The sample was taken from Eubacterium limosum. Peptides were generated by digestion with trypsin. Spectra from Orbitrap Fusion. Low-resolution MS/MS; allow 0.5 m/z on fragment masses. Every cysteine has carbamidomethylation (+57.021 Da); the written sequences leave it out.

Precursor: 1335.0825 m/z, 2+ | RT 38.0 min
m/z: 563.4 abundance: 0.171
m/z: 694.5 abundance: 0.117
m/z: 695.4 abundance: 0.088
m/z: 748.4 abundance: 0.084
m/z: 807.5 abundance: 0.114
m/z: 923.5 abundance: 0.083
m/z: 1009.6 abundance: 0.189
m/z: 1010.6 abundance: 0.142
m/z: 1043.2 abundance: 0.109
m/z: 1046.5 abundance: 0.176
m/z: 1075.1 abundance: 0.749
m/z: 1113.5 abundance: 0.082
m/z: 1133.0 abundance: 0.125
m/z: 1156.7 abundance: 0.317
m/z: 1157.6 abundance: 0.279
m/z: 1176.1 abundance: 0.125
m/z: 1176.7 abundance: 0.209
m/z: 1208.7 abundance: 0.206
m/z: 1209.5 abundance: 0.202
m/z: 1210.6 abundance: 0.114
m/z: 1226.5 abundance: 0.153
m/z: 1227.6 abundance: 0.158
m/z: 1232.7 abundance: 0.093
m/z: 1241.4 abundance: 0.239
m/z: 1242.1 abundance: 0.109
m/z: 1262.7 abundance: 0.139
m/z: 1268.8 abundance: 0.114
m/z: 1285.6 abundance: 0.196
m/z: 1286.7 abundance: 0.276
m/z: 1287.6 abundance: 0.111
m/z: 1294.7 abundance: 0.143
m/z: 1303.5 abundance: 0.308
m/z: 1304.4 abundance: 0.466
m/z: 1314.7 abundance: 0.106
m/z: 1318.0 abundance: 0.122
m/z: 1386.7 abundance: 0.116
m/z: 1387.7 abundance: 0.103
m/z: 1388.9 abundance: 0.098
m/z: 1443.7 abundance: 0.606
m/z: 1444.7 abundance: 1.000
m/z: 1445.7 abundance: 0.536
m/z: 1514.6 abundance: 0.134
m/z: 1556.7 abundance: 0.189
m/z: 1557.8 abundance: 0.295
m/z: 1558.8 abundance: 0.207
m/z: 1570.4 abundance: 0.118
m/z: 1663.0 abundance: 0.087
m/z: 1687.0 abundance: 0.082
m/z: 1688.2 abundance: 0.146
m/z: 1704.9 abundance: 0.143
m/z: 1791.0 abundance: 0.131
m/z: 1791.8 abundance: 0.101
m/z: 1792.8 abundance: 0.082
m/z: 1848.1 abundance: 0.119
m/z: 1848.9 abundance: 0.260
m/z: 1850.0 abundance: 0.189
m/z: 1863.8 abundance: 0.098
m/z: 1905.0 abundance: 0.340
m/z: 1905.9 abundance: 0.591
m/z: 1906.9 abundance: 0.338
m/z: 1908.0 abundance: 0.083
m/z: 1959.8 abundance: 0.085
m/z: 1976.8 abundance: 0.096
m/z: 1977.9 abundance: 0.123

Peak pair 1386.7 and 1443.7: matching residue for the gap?
The residue mass of glycine (G) is 57.0, which matches the gap of 57.0.

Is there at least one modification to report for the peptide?
Modified: yes (oxidation on M11).

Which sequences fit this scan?
TSMSDGWGGSM(ox)IGTEFSDIMYGVPK
Certainty: 0.98
Other possibilities: none close

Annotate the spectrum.
563.4 y5; 694.5 y6; 807.5 y7; 1009.6 y9; 1010.6 y9 iso1; 1113.5 b11; 1156.7 y10; 1157.6 y10 iso1; 1226.5 b12; 1241.4 y23^2; 1285.6 y11; 1386.7 y12; 1387.7 y12 iso1; 1443.7 y13; 1556.7 y14; 1791.0 y16; 1791.8 y16 iso1; 1848.1 y17; 1905.0 y18

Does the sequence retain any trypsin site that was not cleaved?
Count: 0.